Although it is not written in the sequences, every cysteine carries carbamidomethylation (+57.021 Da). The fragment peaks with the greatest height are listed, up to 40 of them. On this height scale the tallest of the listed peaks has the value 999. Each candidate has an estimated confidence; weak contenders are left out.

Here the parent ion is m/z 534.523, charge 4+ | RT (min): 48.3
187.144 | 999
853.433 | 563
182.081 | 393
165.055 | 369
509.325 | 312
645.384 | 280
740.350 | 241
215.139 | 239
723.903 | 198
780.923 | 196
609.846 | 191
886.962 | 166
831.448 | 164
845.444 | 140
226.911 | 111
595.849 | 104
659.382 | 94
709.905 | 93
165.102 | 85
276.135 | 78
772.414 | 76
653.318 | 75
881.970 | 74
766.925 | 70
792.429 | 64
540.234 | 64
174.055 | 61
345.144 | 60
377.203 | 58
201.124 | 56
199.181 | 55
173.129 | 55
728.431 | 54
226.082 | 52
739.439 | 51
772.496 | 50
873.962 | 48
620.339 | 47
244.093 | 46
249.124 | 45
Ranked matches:
- LILRRHPGGW[Dioxidation]VENETYY (unlikely)
Neutral mass: 2134.063 Da
Assigned peaks:
- y1, 182.081
- a2, 199.181
- y2, 345.144
- b10++, 609.846
- b11++, 659.382
- b12++, 723.903
- b13-NH3++, 772.414
- b6-NH3, 772.496
- b13++, 780.923
- b14++, 845.444
- b15-H2O++, 886.962

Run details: The specimen is from Doryteuthis pealeii. The sample was digested using trypsin. Instrument and fragmentation method: Orbitrap Exploris 480, HCD.